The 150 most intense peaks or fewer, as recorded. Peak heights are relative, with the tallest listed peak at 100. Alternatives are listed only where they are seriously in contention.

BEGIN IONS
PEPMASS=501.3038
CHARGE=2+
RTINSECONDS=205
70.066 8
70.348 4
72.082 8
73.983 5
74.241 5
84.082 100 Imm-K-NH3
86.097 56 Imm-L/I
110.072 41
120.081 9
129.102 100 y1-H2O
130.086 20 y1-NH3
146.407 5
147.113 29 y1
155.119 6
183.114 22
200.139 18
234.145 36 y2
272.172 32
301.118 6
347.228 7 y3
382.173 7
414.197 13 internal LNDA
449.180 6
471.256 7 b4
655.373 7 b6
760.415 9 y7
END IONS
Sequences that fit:
  KLNDALISK: very high
Monoisotopic mass: 1000.5917 Da
Precursor error: +1.3 ppm
Bond coverage: 5 of 8
Protein's organism: Helicobacter pylori

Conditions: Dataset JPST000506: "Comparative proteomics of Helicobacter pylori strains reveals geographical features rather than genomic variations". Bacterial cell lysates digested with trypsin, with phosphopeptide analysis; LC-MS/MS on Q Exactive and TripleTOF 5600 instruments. The sample: organism: Helicobacter pylori. Protease for the digest: trypsin.